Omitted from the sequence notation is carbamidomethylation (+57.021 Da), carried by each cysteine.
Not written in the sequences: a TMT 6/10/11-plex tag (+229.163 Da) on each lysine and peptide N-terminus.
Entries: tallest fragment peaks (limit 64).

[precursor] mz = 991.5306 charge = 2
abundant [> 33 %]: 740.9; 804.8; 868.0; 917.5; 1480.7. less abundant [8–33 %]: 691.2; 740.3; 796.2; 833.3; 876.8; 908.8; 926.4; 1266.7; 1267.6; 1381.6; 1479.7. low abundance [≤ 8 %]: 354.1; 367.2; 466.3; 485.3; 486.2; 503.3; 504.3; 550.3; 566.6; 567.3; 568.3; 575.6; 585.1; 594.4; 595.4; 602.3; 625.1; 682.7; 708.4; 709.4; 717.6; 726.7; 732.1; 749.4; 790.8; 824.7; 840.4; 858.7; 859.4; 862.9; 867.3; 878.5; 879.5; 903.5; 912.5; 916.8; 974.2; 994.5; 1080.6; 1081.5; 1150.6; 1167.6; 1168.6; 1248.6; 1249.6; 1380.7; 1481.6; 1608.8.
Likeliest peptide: HVQNGLDSSVNVQGSVL
Confidence in the match: 99%
Lower-ranked matches: none
Modifications: only the fixed ones
Chemical formula: C81[13C]4H141N24[15N]O29
Monoisotopic mass: 1981.0432 Da
Error: +1.8 ppm
Matched intensity: 35%
Protein match: Pre-mRNA-splicing regulator WTAP (WTAP, Q15007)
Organism: Homo sapiens
Observed mass: 1981.047 Da
Order taken from the database: G5-L6, D7-S8
Ions assigned: 503.3 [y(5)] | 602.3 [y(6)] | 367.2 [b(1)] | 466.3 [b(2)] | 594.4 [b(3)] | 708.4 [b(4)] | 878.5 [b(6)] | 1080.6 [b(8)] | 1167.6 [b(9)] | 1266.7 [b(10)] | 1380.7 [b(11)] | 1479.7 [b(12)] | 740.3 [b(12)++] | 804.8 [b(13)++] | 833.3 [b(14)++] | 876.8 [b(15)++] | 926.4 [b(16)++] | 485.3 [y(5)-H2O] | 1150.6 [b(9)-NH3] | 1248.6 [b(10)-H2O] | 1249.6 [b(10)-NH3] | 691.2 [b(4)-NH3 or b(11)++] | 504.3 [y(5) isotope] | 595.4 [b(3) isotope] | 709.4 [b(4) isotope]

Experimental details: The origin of the sample is Homo sapiens. Sample conditions: run type: fraction series; strain: Jurkat; material: cells; health: T-cell acute lymphoblastic leukemia cell line; time: 4 hours; tmt channels: vehicle (DMSO) x3, ALV1 1 µM, ALV2 1 µM; fraction: 2. The protein sample was treated with trypsin for digestion. These are CID spectra acquired on Orbitrap Fusion Lumos. Low-resolution MS/MS; allow 0.5 m/z on fragment masses.